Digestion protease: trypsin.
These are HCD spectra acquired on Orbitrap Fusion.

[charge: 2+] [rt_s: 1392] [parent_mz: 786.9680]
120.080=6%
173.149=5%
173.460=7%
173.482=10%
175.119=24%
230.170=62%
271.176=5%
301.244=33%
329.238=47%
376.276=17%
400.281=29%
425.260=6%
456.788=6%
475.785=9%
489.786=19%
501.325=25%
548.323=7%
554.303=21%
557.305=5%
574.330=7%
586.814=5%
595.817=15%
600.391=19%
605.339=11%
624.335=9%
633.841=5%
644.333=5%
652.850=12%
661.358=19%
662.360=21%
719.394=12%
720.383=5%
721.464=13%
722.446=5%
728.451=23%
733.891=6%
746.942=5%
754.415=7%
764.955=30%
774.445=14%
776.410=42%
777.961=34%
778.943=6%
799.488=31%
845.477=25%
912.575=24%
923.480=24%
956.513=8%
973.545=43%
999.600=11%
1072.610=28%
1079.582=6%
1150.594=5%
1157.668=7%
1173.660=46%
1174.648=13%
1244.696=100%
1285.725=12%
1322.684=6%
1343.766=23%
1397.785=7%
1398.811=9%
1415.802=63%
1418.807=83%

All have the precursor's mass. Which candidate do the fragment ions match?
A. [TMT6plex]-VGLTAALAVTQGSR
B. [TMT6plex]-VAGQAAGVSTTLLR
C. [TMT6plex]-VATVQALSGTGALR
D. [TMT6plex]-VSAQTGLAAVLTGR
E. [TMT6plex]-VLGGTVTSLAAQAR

C. b and y ion matches: 6 for A, 7 for B, 20 for C, 5 for D and 4 for E.

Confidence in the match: near certain
Peak annotations: 175.12 y1, 230.17 cleaved tag, 271.18 y2-NH3, 301.24 a1, 329.24 b1, 400.28 b2, 501.33 b3, 557.31 y6-NH3, 574.33 y6, 600.39 b4, 644.33 y7-NH3, 661.36 y7, 728.45 b5, 774.45 y8, 777.96 parent-H2O²⁺, 799.49 b6, 845.48 y9, 912.58 b7, 956.51 y10-NH3, 973.55 y10, 999.60 b8, 1072.61 y11, 1157.67 b10, 1173.66 y12, 1244.70 y13, 1285.73 b12, 1398.81 b13